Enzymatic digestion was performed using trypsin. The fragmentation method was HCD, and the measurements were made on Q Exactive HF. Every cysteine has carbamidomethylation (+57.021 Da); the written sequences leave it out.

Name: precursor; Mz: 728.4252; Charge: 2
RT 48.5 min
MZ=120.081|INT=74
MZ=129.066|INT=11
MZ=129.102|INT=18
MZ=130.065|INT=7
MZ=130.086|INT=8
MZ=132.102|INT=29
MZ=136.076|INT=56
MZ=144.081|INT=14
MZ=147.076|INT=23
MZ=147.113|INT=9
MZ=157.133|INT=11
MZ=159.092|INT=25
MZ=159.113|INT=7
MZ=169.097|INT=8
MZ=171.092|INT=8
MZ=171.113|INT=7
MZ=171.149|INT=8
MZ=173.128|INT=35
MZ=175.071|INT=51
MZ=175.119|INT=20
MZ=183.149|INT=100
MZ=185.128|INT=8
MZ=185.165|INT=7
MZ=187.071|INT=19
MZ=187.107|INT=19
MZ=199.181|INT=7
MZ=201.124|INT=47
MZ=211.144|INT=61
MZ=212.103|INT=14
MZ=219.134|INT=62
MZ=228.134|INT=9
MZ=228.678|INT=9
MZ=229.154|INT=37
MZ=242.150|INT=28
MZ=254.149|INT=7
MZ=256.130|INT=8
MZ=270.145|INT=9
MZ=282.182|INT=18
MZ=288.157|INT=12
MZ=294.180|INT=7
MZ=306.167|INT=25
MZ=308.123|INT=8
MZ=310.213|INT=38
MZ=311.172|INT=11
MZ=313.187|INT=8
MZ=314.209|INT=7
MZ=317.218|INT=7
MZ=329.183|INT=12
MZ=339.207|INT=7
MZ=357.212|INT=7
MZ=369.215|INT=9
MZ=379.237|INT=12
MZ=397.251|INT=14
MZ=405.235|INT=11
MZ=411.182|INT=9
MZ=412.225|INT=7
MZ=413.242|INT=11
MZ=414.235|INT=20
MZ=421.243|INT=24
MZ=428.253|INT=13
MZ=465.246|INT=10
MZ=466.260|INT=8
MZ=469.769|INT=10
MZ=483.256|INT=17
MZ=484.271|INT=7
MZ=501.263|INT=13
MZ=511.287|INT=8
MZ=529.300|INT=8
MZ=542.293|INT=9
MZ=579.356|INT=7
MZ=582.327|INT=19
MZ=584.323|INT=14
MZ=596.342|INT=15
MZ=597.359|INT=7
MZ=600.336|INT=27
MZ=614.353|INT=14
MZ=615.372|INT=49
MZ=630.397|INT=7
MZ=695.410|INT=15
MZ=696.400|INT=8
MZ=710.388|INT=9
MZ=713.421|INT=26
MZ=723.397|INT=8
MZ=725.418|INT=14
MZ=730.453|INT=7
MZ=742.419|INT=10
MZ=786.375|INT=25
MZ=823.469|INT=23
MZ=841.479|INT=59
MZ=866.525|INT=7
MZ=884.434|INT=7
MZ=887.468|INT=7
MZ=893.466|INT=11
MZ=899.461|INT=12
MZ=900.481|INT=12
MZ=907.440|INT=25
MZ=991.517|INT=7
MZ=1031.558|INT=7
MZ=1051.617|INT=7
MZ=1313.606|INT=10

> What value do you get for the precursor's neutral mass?
The neutral mass is 1454.836 Da, from (m/z − 1.00728) × 2.

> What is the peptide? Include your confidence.
#1 VSLQTALQPIVSSL (prob. 99%)

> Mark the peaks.
y1 132.102; a2 159.113; b2-18 169.097; b2 187.107; y2-18 201.124; y2 219.134; b3-18 282.182; y3-18 288.157; y3 306.167; internal-PIV 310.213; internal-SLQ-18 311.172; internal-ALQ 313.187; internal-SLQ 329.183; y4 405.235; internal-LQTA 414.235; b4 428.253; b5-18 511.287; b5 529.300; b6-18 582.327; y6-18 597.359; b6 600.336; y6 615.372; b7-18 695.410; b7-17 696.400; b7 713.421; y7-18 725.418; b8-18 823.469; b8 841.479; b10 1051.617

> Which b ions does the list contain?
b2, b4, b5, b6, b7, b8 and b10.

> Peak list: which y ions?
y1, y2, y3, y4 and y6.